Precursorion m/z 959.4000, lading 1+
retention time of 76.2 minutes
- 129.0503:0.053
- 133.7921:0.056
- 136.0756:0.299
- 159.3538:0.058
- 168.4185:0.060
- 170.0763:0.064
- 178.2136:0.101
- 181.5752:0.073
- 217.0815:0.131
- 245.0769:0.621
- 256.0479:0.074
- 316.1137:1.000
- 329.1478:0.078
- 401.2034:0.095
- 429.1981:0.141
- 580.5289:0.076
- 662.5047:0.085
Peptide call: DEAISDYF [0.98]
Modified residues: none
Explained intensity: 77%
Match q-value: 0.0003
From protein: Bifunctional purine biosynthesis protein ATIC (ATIC, P31939)
Observed mass: 958.393 Da
Order taken from the database: D1-E2, S5-D6, Y7-F8
Fragment annotation: 329.1478 -> y2+, 245.0769 -> b2+, 316.1137 -> b3+, 429.1981 -> b4+, 217.0815 -> a2+, 401.2034 -> a4+, 136.0756 -> Y immonium

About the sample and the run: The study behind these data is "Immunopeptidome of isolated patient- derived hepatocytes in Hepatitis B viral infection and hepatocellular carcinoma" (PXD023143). organism=Homo sapiens. The sample: extract: HLA-I bound peptides (immunoprecipitation). No protease digestion was performed before the peptides were measured. Instrument: Orbitrap Fusion Lumos; fragmentation: HCD.